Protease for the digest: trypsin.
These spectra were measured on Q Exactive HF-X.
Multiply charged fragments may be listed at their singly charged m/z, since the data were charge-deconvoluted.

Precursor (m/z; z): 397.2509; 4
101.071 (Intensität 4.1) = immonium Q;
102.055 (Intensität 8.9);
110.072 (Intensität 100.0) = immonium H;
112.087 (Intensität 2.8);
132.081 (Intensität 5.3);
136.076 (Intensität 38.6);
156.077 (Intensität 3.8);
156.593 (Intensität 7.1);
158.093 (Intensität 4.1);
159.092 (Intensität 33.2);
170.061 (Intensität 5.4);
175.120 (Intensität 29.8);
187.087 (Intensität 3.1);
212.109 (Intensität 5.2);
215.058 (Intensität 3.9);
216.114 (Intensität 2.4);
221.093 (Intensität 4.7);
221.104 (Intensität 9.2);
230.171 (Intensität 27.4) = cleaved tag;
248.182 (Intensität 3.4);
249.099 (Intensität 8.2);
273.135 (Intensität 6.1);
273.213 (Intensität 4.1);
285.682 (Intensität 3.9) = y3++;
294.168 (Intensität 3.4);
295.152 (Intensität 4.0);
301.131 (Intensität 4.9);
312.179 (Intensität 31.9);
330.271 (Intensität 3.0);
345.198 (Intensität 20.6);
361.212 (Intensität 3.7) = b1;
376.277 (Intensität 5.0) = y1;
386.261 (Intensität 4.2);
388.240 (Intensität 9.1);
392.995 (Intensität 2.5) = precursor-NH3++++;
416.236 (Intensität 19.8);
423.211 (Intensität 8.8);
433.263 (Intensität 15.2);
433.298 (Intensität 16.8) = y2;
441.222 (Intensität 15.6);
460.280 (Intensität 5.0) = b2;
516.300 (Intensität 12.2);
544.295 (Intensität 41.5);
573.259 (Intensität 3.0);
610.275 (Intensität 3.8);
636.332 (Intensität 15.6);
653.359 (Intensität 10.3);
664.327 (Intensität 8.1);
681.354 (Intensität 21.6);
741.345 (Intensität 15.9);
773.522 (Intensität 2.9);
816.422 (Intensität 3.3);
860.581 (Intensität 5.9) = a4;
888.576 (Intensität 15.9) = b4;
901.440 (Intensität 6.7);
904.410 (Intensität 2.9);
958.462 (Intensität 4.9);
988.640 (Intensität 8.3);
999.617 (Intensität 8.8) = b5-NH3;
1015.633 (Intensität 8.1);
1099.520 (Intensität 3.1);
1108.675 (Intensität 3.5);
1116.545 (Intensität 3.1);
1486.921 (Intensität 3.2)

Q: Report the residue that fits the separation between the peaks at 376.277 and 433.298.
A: Gap 57.021: glycine (G), residue mass 57.021.

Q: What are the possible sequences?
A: (tmt)-MVAK(tmt)QHGK(tmt) (0.99)

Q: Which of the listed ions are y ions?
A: y1, y2 and y3.

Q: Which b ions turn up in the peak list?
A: b1, b2 and b4.